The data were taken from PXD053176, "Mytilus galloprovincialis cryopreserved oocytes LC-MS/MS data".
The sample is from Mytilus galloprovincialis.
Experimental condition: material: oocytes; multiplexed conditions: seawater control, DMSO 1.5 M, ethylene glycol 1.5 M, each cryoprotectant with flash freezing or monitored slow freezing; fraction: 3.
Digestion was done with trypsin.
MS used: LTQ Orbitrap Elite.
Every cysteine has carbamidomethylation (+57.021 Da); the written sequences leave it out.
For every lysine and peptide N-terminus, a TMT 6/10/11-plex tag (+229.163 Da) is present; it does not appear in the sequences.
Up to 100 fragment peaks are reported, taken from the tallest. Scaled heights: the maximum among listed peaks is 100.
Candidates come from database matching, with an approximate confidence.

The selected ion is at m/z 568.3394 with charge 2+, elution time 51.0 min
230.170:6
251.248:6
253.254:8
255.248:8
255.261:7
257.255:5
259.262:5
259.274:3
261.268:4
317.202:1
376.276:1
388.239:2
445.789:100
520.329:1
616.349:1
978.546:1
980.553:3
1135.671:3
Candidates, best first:
  SAVEGSK - 0.60
  other - 0.40
Precursor neutral mass: 1134.664 Da
Peak annotations: 230.170 = intact tag | 1135.671 = prec | 388.239 = b2 | 317.202 = b1 | 520.329 = y3 | 376.276 = y1 | 616.349 = b4